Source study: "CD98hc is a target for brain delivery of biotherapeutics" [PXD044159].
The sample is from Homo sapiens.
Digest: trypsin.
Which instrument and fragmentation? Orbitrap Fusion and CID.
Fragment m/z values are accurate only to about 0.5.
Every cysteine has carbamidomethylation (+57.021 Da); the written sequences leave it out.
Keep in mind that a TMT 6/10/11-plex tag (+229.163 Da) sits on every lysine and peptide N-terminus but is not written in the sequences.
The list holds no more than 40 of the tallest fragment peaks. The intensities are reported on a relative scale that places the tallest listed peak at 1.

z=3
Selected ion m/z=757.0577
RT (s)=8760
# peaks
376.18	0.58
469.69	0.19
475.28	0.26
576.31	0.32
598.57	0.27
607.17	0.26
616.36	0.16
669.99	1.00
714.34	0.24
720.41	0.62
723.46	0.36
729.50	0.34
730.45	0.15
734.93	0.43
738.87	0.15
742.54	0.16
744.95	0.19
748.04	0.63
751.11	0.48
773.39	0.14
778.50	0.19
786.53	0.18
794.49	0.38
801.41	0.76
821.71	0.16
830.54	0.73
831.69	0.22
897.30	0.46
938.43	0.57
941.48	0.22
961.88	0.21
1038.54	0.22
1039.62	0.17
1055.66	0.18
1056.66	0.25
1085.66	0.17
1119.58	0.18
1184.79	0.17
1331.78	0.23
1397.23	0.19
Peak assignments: 801.41 = y7 | 830.54 = b5 | 720.41 = y13(2+) | 938.43 = y8 | 751.11 = precursor-H2O(3+) | 734.93 = b11(2+) | 729.50 = b4 | 607.17 = y11(2+) | 475.28 = a2 | 1056.66 = b7 | 714.34 = y6 | 1331.78 = b10 | 1038.54 = b7-H2O | 831.69 = b5 13C | 961.88 = b15(2+) | 778.50 = b12(2+) | 469.69 = y8(2+) | 1085.66 = a8 or y9 | 1184.79 = b9 | 1039.62 = b7-H2O 13C | 616.36 = b3 | 730.45 = b4 13C
Proposed peptides: {"CLLLTPEGAFHSFGYTAR": 0.99}
Mods: only the fixed ones
Formula: C101[13C]4H158N25[15N]O28S
Calculated mass: 2268.1564 Da
Mass error: -2.3 ppm
Share of listed intensity explained: 55%
Bonds covered: 9 of 17
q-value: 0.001
From protein: Heat shock 70 kDa protein 12B (HSPA12B, Q96MM6)
Location: 106-123
Organism: Homo sapiens
Measured neutral mass: 2268.151 Da
Termini: one end was not made by the enzyme
Stretches of unproven order: C1-L3, P6-E7, G8-A9, F13-Y15, T16-R18